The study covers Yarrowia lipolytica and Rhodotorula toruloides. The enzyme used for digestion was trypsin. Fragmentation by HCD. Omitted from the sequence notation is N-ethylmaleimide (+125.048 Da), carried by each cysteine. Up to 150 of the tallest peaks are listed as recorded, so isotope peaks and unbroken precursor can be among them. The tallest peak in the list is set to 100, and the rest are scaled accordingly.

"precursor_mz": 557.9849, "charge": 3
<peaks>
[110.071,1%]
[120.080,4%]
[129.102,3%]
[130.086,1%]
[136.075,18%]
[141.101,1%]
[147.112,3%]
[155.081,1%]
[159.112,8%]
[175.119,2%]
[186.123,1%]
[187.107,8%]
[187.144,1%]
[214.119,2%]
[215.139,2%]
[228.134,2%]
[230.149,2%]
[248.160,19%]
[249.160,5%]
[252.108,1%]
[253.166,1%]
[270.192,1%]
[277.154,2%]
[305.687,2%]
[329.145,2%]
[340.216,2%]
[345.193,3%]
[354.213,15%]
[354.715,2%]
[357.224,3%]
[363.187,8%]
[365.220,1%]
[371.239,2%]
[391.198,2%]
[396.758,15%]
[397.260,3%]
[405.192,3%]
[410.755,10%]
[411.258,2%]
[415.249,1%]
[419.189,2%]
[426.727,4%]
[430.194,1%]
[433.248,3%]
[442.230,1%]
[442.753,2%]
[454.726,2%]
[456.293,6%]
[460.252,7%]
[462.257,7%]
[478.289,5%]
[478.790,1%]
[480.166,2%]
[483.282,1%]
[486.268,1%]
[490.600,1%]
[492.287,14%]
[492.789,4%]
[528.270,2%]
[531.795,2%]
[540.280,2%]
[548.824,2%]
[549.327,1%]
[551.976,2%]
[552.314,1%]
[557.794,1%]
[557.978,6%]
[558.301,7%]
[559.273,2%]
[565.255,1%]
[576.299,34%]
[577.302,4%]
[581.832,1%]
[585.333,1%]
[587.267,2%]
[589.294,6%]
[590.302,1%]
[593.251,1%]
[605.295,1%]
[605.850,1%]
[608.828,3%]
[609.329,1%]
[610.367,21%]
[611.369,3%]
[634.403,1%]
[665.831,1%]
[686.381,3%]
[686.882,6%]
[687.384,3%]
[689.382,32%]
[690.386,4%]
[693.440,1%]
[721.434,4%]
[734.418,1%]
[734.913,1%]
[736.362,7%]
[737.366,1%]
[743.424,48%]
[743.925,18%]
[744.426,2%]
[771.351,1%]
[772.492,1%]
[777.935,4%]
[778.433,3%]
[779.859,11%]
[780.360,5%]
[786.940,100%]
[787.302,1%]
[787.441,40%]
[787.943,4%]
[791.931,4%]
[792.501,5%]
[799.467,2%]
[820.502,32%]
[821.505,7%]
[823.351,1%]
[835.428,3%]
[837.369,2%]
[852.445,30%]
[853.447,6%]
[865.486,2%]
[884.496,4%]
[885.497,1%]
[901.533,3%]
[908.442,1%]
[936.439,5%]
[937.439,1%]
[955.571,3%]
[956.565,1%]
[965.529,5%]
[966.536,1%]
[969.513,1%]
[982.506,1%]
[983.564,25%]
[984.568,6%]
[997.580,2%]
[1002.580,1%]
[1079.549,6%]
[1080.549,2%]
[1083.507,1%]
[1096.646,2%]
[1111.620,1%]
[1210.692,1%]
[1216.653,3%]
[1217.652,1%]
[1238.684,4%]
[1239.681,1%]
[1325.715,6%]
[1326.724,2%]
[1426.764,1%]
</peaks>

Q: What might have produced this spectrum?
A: VSLRPGPLYINVDTK
Confidence: very strong, 99%

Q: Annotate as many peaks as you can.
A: 786.940 is y14²⁺, 743.424 is y13²⁺, 787.441 is y14²⁺ iso1, 576.299 is y5, 820.502 is b8, 689.382 is y6, 852.445 is y7, 983.564 is b9, 610.367 is b6, 248.160 is y2, 743.925 is y13²⁺ iso1, 136.075 is Imm-Y, 354.213 is b7²⁺, 492.287 is b9²⁺, 410.755 is b8²⁺, 159.112 is a2, 187.107 is b2, 363.187 is y3, 462.257 is y4, 821.505 is b8 iso1, 984.568 is b9 iso1, 686.882 is y12²⁺, 456.293 is b4, 853.447 is y7 iso1, 965.529 is y8, 249.160 is int(LY-CO), 426.727 is y7²⁺, 787.943 is y14²⁺ iso2, 577.302 is y5 iso1, 492.789 is b9²⁺ iso1, 690.386 is y6 iso1, 777.935 is y14-H2O²⁺, 608.828 is y11²⁺, 955.571 is a9, 778.433 is y14-H2O²⁺ iso1, 1216.653 is y11, 611.369 is b6 iso1, 147.112 is y1, 345.193 is y6²⁺, 687.384 is y12²⁺ iso1, 357.224 is int(SLR), 129.102 is y1-H2O, 354.715 is b7²⁺ iso1, 551.976 is prec-H2O³⁺, 548.824 is b10²⁺, 1096.646 is b10, 228.134 is int(IN), 305.687 is b6²⁺, 230.149 is y2-H2O, 744.426 is y13²⁺ iso2, 329.145 is int(NVD), 277.154 is int(LY), 411.258 is b8²⁺ iso1, 391.198 is int(YIN), 214.119 is int(NV), 531.795 is y9²⁺, 442.230 is int(INVD), 186.123 is int(NV-CO), 1210.692 is b11, 605.850 is b11²⁺, 483.282 is b9-H2O²⁺, 430.194 is int(NVDT), 966.536 is y8 iso1, 734.913 is y13-NH3²⁺, 155.081 is int(PG), 734.418 is y13-H2O²⁺, 1217.652 is y11 iso1, 549.327 is b10²⁺ iso1, 609.329 is y11²⁺ iso1, 130.086 is y1-NH3, 270.192 is int(LR), 552.314 is prec-H2O³⁺ iso1, 365.220 is int(PGPL)
Further peaks fit a co-eluting peptide: ICNHPFVFEGVER, charge 3, m/z 557.94; its peaks: 175.119 is y1, 460.252 is y4, 589.294 is y5, 593.251 is b4, 736.362 is y6, 835.428 is y7, 837.369 is b6, 936.439 is b7, 1079.549 is y9, 1083.507 is b8